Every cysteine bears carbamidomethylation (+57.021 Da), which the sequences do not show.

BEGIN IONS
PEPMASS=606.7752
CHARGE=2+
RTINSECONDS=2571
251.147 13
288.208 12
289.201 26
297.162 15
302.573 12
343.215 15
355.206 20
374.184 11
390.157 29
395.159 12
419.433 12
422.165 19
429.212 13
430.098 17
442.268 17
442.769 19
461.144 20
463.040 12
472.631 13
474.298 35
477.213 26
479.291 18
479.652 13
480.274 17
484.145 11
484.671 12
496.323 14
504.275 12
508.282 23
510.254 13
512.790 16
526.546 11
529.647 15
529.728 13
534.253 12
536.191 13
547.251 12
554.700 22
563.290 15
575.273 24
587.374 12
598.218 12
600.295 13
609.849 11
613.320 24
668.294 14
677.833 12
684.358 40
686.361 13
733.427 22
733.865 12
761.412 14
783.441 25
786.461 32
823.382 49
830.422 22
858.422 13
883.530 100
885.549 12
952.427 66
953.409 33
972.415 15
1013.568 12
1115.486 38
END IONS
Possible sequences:
1. PYEFTDGDLR | 0.90
PTMs: none; Calculated monoisotopic mass: 1211.5459 Da; Mass error: -8.3 ppm; Matched intensity: 16%; Cleavages seen: 4 of 9; Specificity: one end was not made by the enzyme; Order not shown by the fragments: F4-T5, D6-R10
Interpreted peaks: 952.427 (y8+) | 823.382 (y7+) | 1115.486 (y9+) | 390.157 (b3+) | 575.273 (y5+)

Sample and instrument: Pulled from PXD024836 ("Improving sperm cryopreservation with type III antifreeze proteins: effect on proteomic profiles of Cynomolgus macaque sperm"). Washed sperm were sonicated in lysis buffer, and protein was quantified by BCA and digested with trypsin. Peptides were separated on a 25 cm C18 column with a nanoElute UHPLC and analysed label-free on a timsTOF Pro in PASEF mode. Sample conditions: organism: Macaca fascicularis; material: sperm. The enzyme used for digestion was trypsin. Which instrument? timsTOF Pro.